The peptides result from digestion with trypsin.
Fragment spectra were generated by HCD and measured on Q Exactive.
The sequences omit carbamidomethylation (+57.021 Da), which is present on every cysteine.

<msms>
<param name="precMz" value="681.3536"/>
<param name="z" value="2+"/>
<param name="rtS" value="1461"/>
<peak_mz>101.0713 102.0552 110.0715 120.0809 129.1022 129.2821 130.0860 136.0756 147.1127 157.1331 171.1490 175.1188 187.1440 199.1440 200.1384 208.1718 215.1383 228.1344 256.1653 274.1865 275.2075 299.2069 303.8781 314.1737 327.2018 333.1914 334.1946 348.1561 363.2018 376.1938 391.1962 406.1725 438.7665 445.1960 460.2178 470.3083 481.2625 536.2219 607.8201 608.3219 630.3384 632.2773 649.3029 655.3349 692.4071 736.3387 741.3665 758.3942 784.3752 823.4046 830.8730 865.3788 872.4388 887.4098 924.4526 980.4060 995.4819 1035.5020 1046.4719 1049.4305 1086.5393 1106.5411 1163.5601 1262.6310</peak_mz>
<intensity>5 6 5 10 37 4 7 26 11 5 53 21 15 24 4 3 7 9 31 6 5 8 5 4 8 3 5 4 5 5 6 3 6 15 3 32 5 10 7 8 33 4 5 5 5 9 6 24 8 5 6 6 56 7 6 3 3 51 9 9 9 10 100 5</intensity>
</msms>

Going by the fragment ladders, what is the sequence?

The precursor appears at m/z 681.3536 with charge 2+; its neutral mass is 1360.693 Da.

y ions read from the C-terminal end; the starting point is water plus a proton (19.018):
y1 175.1188: +156.1010 = R
y2 274.1865: +99.0677 = V
y4 470.3083: +196.1218 = possibly P + V (order not shown)
y5 630.3384: +160.0301 = C(+57.02)
y6 758.3942: +128.0558 = Q
y7 872.4388: +114.0446 = N
y8 1035.5020: +163.0632 = Y
y9 1106.5411: +71.0391 = A
y10 1163.5601: +57.0190 = G
y11 1262.6310: +99.0709 = V
End of the y ladder to MH+: 99.07 = V

With a proton (1.007) as the starting point, the b ladder from the N-terminus reads:
b2 199.1440: +198.1367 = a mass that would fit V + V
b3 256.1653: +57.0213 = G
b4 327.2018: +71.0365 = A

Together the steps give VVGAYNQC<gap 196.1218>VR, with each open stretch written as its mass.

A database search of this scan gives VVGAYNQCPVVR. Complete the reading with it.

196.1218 Da is PV, whose residues add up to 196.121.
Calculated mass 1360.692 Da; observed 1360.693 Da.

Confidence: 0.99
Labelled peaks:
101.07 Q immonium
136.08 Y immonium
171.15 a2
175.12 y1
199.14 b2
228.13 int VGA
256.17 b3
274.19 y2
299.21 a4
327.20 b4
391.20 int VGAY
406.17 int YNQ
470.31 y4
630.34 y5
741.37 y6-NH3
758.39 y6
872.44 y7
1035.50 y8
1106.54 y9
1163.56 y10
1262.63 y11